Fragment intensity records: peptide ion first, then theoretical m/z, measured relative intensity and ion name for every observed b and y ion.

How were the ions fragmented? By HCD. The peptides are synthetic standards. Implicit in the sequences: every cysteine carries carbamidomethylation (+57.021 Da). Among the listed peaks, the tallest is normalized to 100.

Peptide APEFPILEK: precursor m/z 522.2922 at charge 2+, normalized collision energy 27
147.113	3	y1
169.097	12	b2
276.155	2	y2
298.140	7	b3
300.192	2	y5(2+)
373.726	1	y6(2+)
389.239	3	y3
438.247	1	y7(2+)
445.208	3	b4
486.774	100	y8(2+)
502.324	1	y4
542.261	1	b5
599.376	20	y5
655.345	1	b6
746.445	18	y6
768.429	1	b7
875.487	24	y7
897.472	1	b8
972.540	4	y8

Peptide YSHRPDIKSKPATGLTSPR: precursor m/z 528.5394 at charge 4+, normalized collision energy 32
175.119	10	y1
230.629	5	y4(2+)
251.103	21	b2
272.172	13	y2
272.635	7	b4(2+)
287.171	5	y5(2+)
359.204	30	y3
366.206	5	y7(2+)
378.675	25	b6(2+)
414.910	8	y12(3+)
435.217	5	b7(2+)
437.239	6	b11(3+)
450.251	31	y9(2+)
452.605	64	y13(3+)
460.251	100	y4
460.918	17	b12(3+)
494.600	32	b13(3+)
499.264	9	b8(2+)
513.607	14	b14(3+)
544.263	9	b4
551.302	32	b15(3+)
557.814	19	y11(2+)
573.336	15	y5
575.332	16	y16(3+)
584.985	7	b16(3+)
621.018	61	y17(3+)
621.862	12	y12(2+)
630.357	65	y6
650.029	65	y18(3+)
678.404	10	y13(2+)
690.873	10	b12(2+)
731.405	31	y7
756.342	60	b6
769.907	10	b14(2+)
784.444	5	y15(2+)
802.442	9	y8
826.449	6	b15(2+)
869.426	8	b7
899.495	20	y9

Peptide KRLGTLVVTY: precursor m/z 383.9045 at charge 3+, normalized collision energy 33
182.081	100	y1
278.682	1	b5(2+)
283.129	24	y2
285.203	3	b2
335.224	14	b6(2+)
384.758	19	b7(2+)
398.287	1	b3
434.292	2	b8(2+)
455.309	2	b4
556.357	9	b5
669.441	57	b6
768.509	71	b7
867.577	7	b8

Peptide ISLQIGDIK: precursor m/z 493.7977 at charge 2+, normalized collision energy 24
147.113	7	y1
201.123	49	b2
260.197	33	y2
314.207	3	b3
337.198	2	y6(2+)
375.224	4	y3
393.740	31	y7(2+)
432.245	29	y4
437.256	5	y8(2+)
442.266	16	b4
545.329	43	y5
555.350	5	b5
612.372	1	b6
673.388	47	y6
727.398	9	b7
786.472	80	y7
840.483	1	b8
873.504	100	y8